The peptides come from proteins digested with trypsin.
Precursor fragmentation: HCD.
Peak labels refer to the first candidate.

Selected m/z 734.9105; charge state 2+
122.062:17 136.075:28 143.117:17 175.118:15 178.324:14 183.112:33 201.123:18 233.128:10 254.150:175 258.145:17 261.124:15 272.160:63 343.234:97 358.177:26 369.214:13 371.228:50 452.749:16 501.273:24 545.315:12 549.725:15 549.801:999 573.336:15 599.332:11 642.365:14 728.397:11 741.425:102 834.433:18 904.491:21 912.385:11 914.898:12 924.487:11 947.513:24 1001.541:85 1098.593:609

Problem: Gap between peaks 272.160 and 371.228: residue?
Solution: Peak-to-peak difference 99.068; matches valine (V), residue mass 99.068.

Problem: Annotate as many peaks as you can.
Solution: y1 at 175.118 | y5 at 573.336 | y7 at 741.425 | y8 at 904.491 | y8++ at 452.749 | y9 at 1001.541 | y9++ at 501.273 | y10 at 1098.593 | y10++ at 549.801 | y11++ at 599.332 | b2 at 201.123 | b3 at 272.160 | b4 at 371.228 | b7 at 728.397 | b2-H2O at 183.112 | b3-H2O at 254.150 | a4 at 343.234 | internal PY-CO at 233.128 | internal SAV at 258.145 | internal PY at 261.124 | internal PPY at 358.177 | imm. Y at 136.075

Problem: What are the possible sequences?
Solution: LSAVPPYPAPSTLR
Estimated probability: 99%

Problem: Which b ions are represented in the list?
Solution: b2, b3, b4 and b7.